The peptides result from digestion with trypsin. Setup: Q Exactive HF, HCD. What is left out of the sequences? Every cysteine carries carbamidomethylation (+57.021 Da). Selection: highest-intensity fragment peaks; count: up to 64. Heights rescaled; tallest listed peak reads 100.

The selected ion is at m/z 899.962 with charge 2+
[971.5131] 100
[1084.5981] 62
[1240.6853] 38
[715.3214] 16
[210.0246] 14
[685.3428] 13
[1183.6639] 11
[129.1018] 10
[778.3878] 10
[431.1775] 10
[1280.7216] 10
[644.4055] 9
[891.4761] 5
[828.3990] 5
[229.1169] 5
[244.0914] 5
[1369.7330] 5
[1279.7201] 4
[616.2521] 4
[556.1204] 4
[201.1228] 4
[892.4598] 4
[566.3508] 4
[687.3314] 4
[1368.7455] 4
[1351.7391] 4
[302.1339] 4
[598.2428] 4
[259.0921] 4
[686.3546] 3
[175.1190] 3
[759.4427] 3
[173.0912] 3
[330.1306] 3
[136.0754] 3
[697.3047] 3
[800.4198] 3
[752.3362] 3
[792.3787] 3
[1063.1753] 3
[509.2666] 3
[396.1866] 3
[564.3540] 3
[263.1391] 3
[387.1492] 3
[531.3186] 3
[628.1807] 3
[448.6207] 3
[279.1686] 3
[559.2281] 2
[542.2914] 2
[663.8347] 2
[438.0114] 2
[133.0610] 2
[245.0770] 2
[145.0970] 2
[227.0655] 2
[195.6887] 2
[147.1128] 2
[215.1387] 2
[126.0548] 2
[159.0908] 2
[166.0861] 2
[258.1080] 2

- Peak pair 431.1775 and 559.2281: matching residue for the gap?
  gap=128.0506; residue=glutamine (Q); residue mass=128.0586

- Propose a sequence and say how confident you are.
  TAEEQGVLPDDLSGVIR [99%]

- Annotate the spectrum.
  m/z 145.0970: a2
m/z 173.0912: b2
m/z 175.1190: y1
m/z 201.1228: internal-LS
m/z 229.1169: internal-DL
m/z 258.1080: internal-EQ
m/z 259.0921: internal-EE
m/z 302.1339: b3
m/z 330.1306: internal-AEE
m/z 387.1492: internal-EEQ
m/z 431.1775: b4
m/z 531.3186: y5
m/z 559.2281: b5
m/z 598.2428: b6-H2O
m/z 616.2521: b6
m/z 644.4055: y6
m/z 687.3314: a7
m/z 697.3047: b7-H2O
m/z 715.3214: b7
m/z 759.4427: y7
m/z 828.3990: b8
m/z 971.5131: y9
m/z 1084.5981: y10
m/z 1183.6639: y11
m/z 1240.6853: y12
m/z 1368.7455: y13

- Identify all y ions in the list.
  y1, y5, y6, y7, y9, y10, y11, y12 and y13.